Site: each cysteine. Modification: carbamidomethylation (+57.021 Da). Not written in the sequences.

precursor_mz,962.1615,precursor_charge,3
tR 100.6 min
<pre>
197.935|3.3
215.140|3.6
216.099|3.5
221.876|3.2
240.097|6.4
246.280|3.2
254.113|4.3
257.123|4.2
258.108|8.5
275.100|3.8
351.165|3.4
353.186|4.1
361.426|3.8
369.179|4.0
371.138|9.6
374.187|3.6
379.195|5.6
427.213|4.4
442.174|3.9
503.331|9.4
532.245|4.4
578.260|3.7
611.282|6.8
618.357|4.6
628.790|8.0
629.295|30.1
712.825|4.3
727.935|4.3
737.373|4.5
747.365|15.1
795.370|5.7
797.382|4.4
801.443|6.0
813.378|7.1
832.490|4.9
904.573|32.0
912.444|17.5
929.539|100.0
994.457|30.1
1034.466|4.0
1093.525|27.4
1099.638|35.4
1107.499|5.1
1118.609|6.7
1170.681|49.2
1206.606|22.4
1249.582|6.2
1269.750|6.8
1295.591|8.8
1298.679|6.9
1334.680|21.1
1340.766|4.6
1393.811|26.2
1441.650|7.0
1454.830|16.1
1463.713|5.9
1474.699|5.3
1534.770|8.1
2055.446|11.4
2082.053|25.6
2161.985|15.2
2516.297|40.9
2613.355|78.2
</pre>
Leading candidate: SSPPPSSYPSVENTGGAVAGLPLTDLSRK [fairly confident]
Theoretical neutral mass: 2883.4614 Da | Mass error: +0.4 ppm | Bonds covered: 10 of 28 | From protein: NADH:ubiquinone oxidoreductase subunit V3 (Ndufv3, G3V644)
Peak labels: 503.33 [y4], 618.36 [y5], 832.49 [y7], 929.54 [y8], 1099.64 [y10], 1170.68 [y11], 1269.75 [y12], 1454.83 [y15], 2516.30 [y25], 2613.36 [y26], 369.18 [b4], 1298.68 [y26-17^2+], 254.11 [b3-18], 351.17 [b4-18], 215.14 [int(LT)], 216.10 [int(NT)], 379.20 [int(SPPP)], 629.30 [int(PPPSSY)]

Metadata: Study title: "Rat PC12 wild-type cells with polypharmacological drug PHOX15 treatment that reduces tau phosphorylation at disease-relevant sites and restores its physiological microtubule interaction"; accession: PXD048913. The origin of the sample is Rattus norvegicus. Proteolytic enzyme: trypsin. Source instrument: Q Exactive.